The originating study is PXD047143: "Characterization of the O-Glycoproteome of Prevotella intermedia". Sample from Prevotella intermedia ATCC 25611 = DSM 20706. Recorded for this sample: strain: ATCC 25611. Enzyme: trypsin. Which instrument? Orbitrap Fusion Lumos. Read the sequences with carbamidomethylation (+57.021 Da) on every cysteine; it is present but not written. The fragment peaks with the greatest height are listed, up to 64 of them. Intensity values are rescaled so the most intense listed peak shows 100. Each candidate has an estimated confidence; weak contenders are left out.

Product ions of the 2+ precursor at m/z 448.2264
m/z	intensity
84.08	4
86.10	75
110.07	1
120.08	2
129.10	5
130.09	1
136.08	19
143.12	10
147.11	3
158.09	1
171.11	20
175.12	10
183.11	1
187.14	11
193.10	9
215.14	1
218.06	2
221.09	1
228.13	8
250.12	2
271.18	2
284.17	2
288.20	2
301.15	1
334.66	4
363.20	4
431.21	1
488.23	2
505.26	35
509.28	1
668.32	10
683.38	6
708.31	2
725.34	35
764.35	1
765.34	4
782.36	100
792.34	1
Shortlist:
#1 LGGYGCLR | 99%
Monoisotopic mass: 894.4382 Da | Error: +0.1 ppm | Intensity explained: 88% | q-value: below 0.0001 | Residues the ladder does not order: G5-C6
Ions assigned: 175.12 y1; 288.20 y2; 505.26 y4; 668.32 y5; 334.66 y5^2; 725.34 y6; 782.36 y7; 171.11 b2; 228.13 b3; 158.09 y1-NH3; 271.18 y2-NH3; 431.21 y3-NH3; 488.23 y4-NH3; 708.31 y6-NH3; 765.34 y7-NH3; 143.12 a2; 193.10 internal GY-CO; 218.06 internal GC; 221.09 internal GY; 86.10 L/I immonium; 136.08 Y immonium